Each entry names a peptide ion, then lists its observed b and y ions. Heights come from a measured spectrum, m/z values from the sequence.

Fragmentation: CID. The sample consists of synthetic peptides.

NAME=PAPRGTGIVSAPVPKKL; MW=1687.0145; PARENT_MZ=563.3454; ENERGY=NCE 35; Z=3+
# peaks
169.0972|0.035 b(2)
240.1399|0.022 b(5)^2
243.1759|0.046 y(4)^2
260.1969|0.068 y(2)
266.1499|0.004 b(3)
290.6637|0.008 b(6)^2
319.1745|0.013 b(7)^2
341.2365|0.224 y(6)^2
375.7165|0.136 b(8)^2
376.7551|0.068 y(7)^2
388.2918|0.012 y(3)
420.2711|0.104 y(8)^2
422.2510|0.041 b(4)
425.2507|0.237 b(9)^2
468.7667|0.397 b(10)^2
469.8053|0.184 y(9)^2
479.2725|0.021 b(5)
485.3446|0.354 y(4)
504.2853|0.261 b(11)^2
526.3474|0.040 y(10)^2
552.8116|0.087 b(12)^2
554.8581|0.123 y(11)^2
580.3202|0.040 b(6)
584.4130|0.035 y(5)
602.3458|0.075 b(13)^2
605.3819|0.014 y(12)^2
637.3416|0.034 b(7)
681.4658|1.000 y(6)
714.9197|0.107 b(15)^2
750.4257|0.241 b(8)
752.5029|0.130 y(7)
760.4696|0.188 y(15)^2
778.9672|0.178 b(16)^2
839.5349|0.206 y(8)
849.4941|0.109 b(9)
936.5261|0.033 b(10)
938.6033|0.035 y(9)
1007.5632|0.108 b(11)
1203.6844|0.033 b(13)
1266.7780|0.001 y(13)

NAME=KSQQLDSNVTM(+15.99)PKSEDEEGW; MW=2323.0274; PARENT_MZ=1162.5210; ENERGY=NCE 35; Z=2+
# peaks
344.1928|0.009 b(3)
391.1612|0.007 y(3)
472.2514|0.008 b(4)
520.2038|0.017 y(4)
551.2804|0.007 b(10)^2
585.3355|0.047 b(5)
612.2479|0.004 y(10)^2
635.2308|0.013 y(5)
673.3245|0.006 b(12)^2
700.3624|0.376 b(6)
712.3059|0.005 y(12)^2
737.3719|0.007 b(13)^2
764.2733|0.013 y(6)
769.3274|0.038 y(13)^2
780.8879|0.010 b(14)^2
787.3945|0.036 b(7)
845.4092|0.041 b(15)^2
851.3054|0.060 y(7)
901.4374|0.057 b(8)
902.9227|0.149 b(16)^2
926.8989|0.013 y(16)^2
967.4440|0.064 b(17)^2
979.4003|0.054 y(8)
990.9282|0.020 y(17)^2
1000.5058|0.292 b(9)
1031.9653|0.196 b(18)^2
1060.4761|0.111 b(19)^2
1076.4531|1.000 y(9)
1098.4735|0.081 y(19)^2
1101.5535|0.136 b(10)
1223.4885|0.091 y(10)
1248.5889|0.401 b(11)
1324.5361|0.176 y(11)
1345.6416|0.009 b(12)
1423.6046|0.057 y(12)
1473.7366|0.114 b(13)
1537.6475|0.030 y(13)
1560.7687|0.120 b(14)
1624.6796|0.287 y(14)
1689.8113|0.021 b(15)
1739.7065|0.059 y(15)
1804.8381|0.029 b(16)
1852.7905|0.024 y(16)
1933.8807|0.002 b(17)
1980.8491|0.007 y(17)

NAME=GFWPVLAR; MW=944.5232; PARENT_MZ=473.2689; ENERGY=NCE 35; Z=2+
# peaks
205.0972|0.060 b(2)
229.6579|0.069 y(4)^2
246.1561|0.019 y(2)
278.1843|0.016 y(5)^2
359.2401|0.021 y(3)
371.2239|0.831 y(6)^2
391.1765|0.397 b(3)
444.7581|0.002 y(7)^2
458.3085|0.025 y(4)
488.2292|0.015 b(4)
555.3613|1.000 y(5)
587.2977|0.010 b(5)
700.3817|0.020 b(6)
741.4406|0.174 y(6)
771.4188|0.010 b(7)

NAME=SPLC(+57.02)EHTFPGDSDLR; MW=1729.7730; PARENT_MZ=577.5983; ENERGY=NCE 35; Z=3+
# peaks
175.1190|0.015 y(1)
185.0921|0.027 b(2)
202.1186|0.002 y(3)^2
288.2030|0.646 y(2)
298.1761|0.039 b(3)
303.1481|0.007 y(5)^2
362.6578|0.024 b(6)^2
380.1852|0.837 y(7)^2
403.2299|0.014 y(3)
413.1816|0.160 b(7)^2
453.7194|0.101 y(8)^2
458.2068|0.029 b(4)
486.7158|0.455 b(8)^2
490.2620|0.093 y(4)
504.2433|0.014 y(9)^2
535.2422|0.116 b(9)^2
563.7529|0.038 b(10)^2
587.2494|0.012 b(5)
605.2889|0.043 y(5)
621.2664|0.116 b(11)^2
637.2940|0.038 y(11)^2
662.3104|0.142 y(6)
717.3093|0.227 y(12)^2
722.2959|0.809 b(13)^2
724.3083|0.074 b(6)
759.3632|1.000 y(7)
773.8514|0.357 y(13)^2
778.8380|0.012 b(14)^2
822.3777|0.021 y(14)^2
825.3560|0.060 b(7)
906.4316|0.043 y(8)
972.4244|0.429 b(8)
1007.4792|0.016 y(9)
1069.4772|0.006 b(9)
1126.4987|0.001 b(10)
1144.5382|0.001 y(10)
1241.5255|0.007 b(11)

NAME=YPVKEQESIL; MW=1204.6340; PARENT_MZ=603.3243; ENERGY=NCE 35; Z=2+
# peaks
245.1860|0.077 y(2)
261.1234|0.090 b(2)
309.1683|0.001 b(5)^2
332.2180|0.019 y(3)
360.1918|0.132 b(3)
373.1976|0.041 b(6)^2
423.7320|0.016 y(7)^2
437.7189|0.114 b(7)^2
461.2606|0.025 y(4)
473.2662|0.115 y(8)^2
481.2349|0.285 b(8)^2
488.2867|0.105 b(4)
521.7926|0.388 y(9)^2
537.7769|1.000 b(9)^2
589.3192|0.027 y(5)
617.3293|0.057 b(5)
718.3618|0.016 y(6)
745.3879|0.126 b(6)
846.4567|0.157 y(7)
874.4305|0.187 b(7)
945.5251|0.172 y(8)
961.4625|0.325 b(8)
1042.5779|0.040 y(9)
1074.5466|0.136 b(9)

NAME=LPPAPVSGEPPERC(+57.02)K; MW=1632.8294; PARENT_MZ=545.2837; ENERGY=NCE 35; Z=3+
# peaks
211.1441|0.050 b(2)
232.1259|0.001 y(3)^2
307.1435|0.001 y(2)
308.1969|0.003 b(3)
345.1736|0.001 y(5)^2
379.2340|0.010 b(4)
393.7000|0.038 y(6)^2
458.2213|0.003 y(7)^2
463.2446|0.004 y(3)
476.2867|0.003 b(5)
530.2480|0.010 y(9)^2
575.3552|0.002 b(6)
579.7822|0.002 y(10)^2
592.2872|0.001 y(4)
628.3086|0.058 y(11)^2
662.3872|0.001 b(7)
663.8271|0.013 y(12)^2
689.3399|0.005 y(5)
712.3536|1.000 y(13)^2
719.4086|0.002 b(8)
744.3692|0.002 b(14)^2
760.8799|0.032 y(14)^2
786.3927|0.007 y(6)
848.4512|0.010 b(9)
915.4353|0.001 y(7)
945.5040|0.001 b(10)
972.4567|0.001 y(8)
1059.4888|0.001 y(9)
1171.5994|0.001 b(12)

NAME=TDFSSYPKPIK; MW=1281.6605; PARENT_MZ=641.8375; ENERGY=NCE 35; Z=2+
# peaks
217.0819|0.049 b(2)
260.1969|0.007 y(2)
357.2496|0.162 y(3)
364.1503|0.048 b(3)
373.2340|0.011 y(6)^2
416.7500|0.013 y(7)^2
451.1823|0.034 b(4)
460.2660|0.044 y(8)^2
485.3446|0.040 y(4)
512.2427|0.004 b(9)^2
533.8002|1.000 y(9)^2
538.2144|0.018 b(5)
568.7848|0.007 b(10)^2
582.3973|0.448 y(5)
591.3137|0.087 y(10)^2
701.2777|0.063 b(6)
745.4607|0.179 y(6)
798.3304|0.008 b(7)
832.4927|0.243 y(7)
919.5247|0.300 y(8)
926.4254|0.015 b(8)
1023.4782|0.006 b(9)
1066.5931|0.111 y(9)
1136.5623|0.097 b(10)
1181.6201|0.004 y(10)

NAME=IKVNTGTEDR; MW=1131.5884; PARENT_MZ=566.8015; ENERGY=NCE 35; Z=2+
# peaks
175.1190|0.042 y(1)
242.1863|0.153 b(2)
289.1324|0.001 y(5)^2
290.1459|0.108 y(2)
307.1870|0.001 b(6)^2
339.6563|0.003 y(6)^2
341.2547|0.113 b(3)
419.1885|0.016 y(3)
422.2322|0.003 b(8)^2
446.2120|0.004 y(8)^2
455.2976|0.024 b(4)
510.2594|0.301 y(9)^2
520.2361|0.025 y(4)
556.3453|0.035 b(5)
577.2576|0.133 y(5)
613.3668|0.007 b(6)
678.3053|0.127 y(6)
714.4145|0.008 b(7)
792.3483|0.479 y(7)
843.4570|0.102 b(8)
891.4166|1.000 y(8)
958.4840|0.101 b(9)
1019.5116|0.007 y(9)

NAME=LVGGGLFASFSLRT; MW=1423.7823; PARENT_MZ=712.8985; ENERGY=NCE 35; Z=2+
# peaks
213.1598|0.041 b(2)
270.1812|0.027 b(3)
276.1666|0.105 y(2)
327.2027|0.022 b(4)
384.2242|0.073 b(5)
389.2507|0.092 y(3)
391.2138|0.010 y(7)^2
464.7480|0.004 y(8)^2
476.2827|0.794 y(4)
497.3082|0.270 b(6)
521.2900|0.016 y(9)^2
578.3115|0.027 y(11)^2
606.8222|0.514 y(12)^2
623.3511|0.531 y(5)
644.3766|0.412 b(7)
653.3693|0.971 b(13)^2
656.3564|0.133 y(13)^2
710.3832|0.002 y(6)
715.4138|0.003 b(8)
781.4203|0.845 y(7)
802.4457|0.201 b(9)
928.4887|1.000 y(8)
949.5142|0.315 b(10)
1036.5463|0.085 b(11)
1041.5728|0.112 y(9)
1098.5942|0.104 y(10)
1149.6302|0.085 b(12)
1155.6157|0.079 y(11)
1212.6372|0.628 y(12)
1305.7313|0.002 b(13)
1311.7056|0.010 y(13)

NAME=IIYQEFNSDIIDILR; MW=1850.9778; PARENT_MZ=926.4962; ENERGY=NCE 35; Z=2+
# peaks
288.2030|0.110 y(2)
390.2387|0.062 b(3)
401.2871|0.189 y(3)
429.2582|0.007 y(7)^2
516.3140|0.754 y(4)
518.2973|0.095 b(4)
603.3299|0.007 y(10)^2
629.3981|0.557 y(5)
647.3399|0.268 b(5)
667.8512|0.027 y(11)^2
731.8804|0.187 y(12)^2
742.4822|0.240 y(6)
794.4083|0.207 b(6)
813.4121|0.971 y(13)^2
857.5091|0.353 y(7)
869.9542|0.090 y(14)^2
908.4512|0.549 b(7)
944.5411|0.446 y(8)
995.4833|0.114 b(8)
1058.5841|0.656 y(9)
1110.5103|0.183 b(9)
1205.6525|1.000 y(10)
1223.5942|0.277 b(10)
1334.6951|0.578 y(11)
1336.6783|0.399 b(11)
1451.7053|0.127 b(12)
1462.7537|0.188 y(12)
1564.7893|0.178 b(13)
1625.8170|0.126 y(13)
1677.8734|0.101 b(14)
1738.9010|0.006 y(14)

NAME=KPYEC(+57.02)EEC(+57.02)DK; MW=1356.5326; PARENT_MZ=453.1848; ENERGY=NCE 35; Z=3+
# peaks
147.1128|0.013 y(1)
195.1128|0.014 b(3)^2
226.1550|0.265 b(2)
259.6341|0.058 b(4)^2
262.1397|0.047 y(2)
276.1101|0.023 y(4)^2
339.6494|0.142 b(5)^2
340.6314|0.140 y(5)^2
389.2183|0.130 b(3)
404.1707|1.000 b(6)^2
422.1704|0.756 y(3)
468.6920|0.270 b(7)^2
485.1681|0.532 y(7)^2
518.2609|0.259 b(4)
548.7073|0.156 b(8)^2
551.2130|0.734 y(4)
566.6997|0.271 y(8)^2
606.2208|0.085 b(9)^2
615.2261|0.016 y(9)^2
678.2916|0.112 b(5)
680.2556|0.379 y(5)
807.3342|0.079 b(6)
840.2863|0.033 y(6)
969.3288|0.037 y(7)